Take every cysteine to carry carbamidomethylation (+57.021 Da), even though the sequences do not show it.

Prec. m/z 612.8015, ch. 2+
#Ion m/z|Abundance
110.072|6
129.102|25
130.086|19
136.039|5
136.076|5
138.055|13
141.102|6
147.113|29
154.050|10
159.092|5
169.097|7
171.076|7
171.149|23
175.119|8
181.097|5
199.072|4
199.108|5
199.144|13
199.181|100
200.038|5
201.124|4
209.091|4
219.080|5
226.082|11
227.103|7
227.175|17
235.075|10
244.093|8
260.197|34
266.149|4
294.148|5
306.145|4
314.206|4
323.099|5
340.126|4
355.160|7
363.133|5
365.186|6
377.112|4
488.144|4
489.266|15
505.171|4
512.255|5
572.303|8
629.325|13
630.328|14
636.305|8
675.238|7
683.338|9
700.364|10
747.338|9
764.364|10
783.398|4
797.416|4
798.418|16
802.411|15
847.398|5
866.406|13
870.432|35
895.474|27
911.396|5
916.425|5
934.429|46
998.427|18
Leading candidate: LISM[Oxidation]QM[Oxidation]GGDLK
Estimated probability: 99%
Modified residues: oxidation on M4 and oxidation on M6
Calculated mass: 1223.5890 Da
Error: -0.4 ppm
Share of listed intensity explained: 49%
Bond coverage: 7 of 10
Peak labels: 129.102 is y1-18; 130.086 is y1-17; 147.113 is y1; 199.181 is a2; 227.175 is b2; 260.197 is y2; 314.206 is b3; 363.133 is int. SM[Oxidation]Q; 377.112 is int. M[Oxidation]GGD; 489.266 is y5; 572.303 is y6-64; 636.305 is y6; 700.364 is y7-64; 747.338 is y7-17; 764.364 is y7; 847.398 is y8-64; 911.396 is y8; 934.429 is y9-64; 998.427 is y9

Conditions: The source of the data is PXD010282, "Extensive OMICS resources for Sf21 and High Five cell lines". The study's record names Spodoptera frugiperda and Trichoplusia ni. The sample: strain: Sf21; material: cells; extract: tryptic peptides, high pH reversed-phase prefractionated; method: MaxQuant Andromeda peak list, HCD FTMS. The proteins underwent trypsin digestion. Peaks come from MaxQuant's processed lists, in which most multiply charged fragments are given as 1+.